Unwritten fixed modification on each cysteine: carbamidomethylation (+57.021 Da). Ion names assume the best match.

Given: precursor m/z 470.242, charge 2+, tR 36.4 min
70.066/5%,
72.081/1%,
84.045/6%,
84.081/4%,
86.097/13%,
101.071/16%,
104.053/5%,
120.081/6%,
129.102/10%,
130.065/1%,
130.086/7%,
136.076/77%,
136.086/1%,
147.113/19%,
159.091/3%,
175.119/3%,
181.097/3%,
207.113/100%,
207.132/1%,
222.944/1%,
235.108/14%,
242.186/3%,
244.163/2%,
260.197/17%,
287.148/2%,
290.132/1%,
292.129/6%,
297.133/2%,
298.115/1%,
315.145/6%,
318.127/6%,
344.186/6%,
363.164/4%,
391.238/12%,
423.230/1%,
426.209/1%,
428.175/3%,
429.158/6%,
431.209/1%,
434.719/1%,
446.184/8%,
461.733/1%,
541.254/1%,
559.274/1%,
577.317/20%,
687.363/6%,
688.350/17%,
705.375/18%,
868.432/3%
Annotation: y1 +K (147.113), y2 +L (260.197), y3 +M (391.238), y4 +W (577.317), y5 +Q (705.375), y6 +Y (868.432), y6 2+ (434.719), b2 +AY (235.108), b3 +Q (363.164), y1-H2O (129.102), y1-NH3 (130.086), y2-H2O (242.186), y5-NH3 (688.350), y6-NH3 2+ (426.209), a2 (207.113), precursor-NH3 2+ (461.733), int(QW-CO) (287.148), int(WM-CO) (290.132), int(YQ) (292.129), int(QW) (315.145), int(WM) (318.127), int(WML) (431.209), int(QWM) (446.184), int(QWML) (559.274), Q-NH3 immonium (84.045), K-NH3 immonium (84.081), L/I immonium (86.097), Q immonium (101.071), M immonium (104.053), Y immonium (136.076), W immonium (159.091)
Top candidate: AYQWMLK (99%)
PTMs: none
Formula: C45H66N10O10S
Calculated monoisotopic mass: 938.4684 Da
Share of listed intensity explained: 89%
Backbone bonds with an ion: 6 of 6
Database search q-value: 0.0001
Protein's organism: Psylliodes chrysocephalus
Order not shown by the fragments: none

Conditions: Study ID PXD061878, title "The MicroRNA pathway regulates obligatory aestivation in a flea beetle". The sample was taken from Psylliodes chrysocephalus. Experimental condition: material: whole body, adult females (pool of 4). The protease here was trypsin. The mass spectrometer used was Q Exactive, with HCD as the fragmentation method.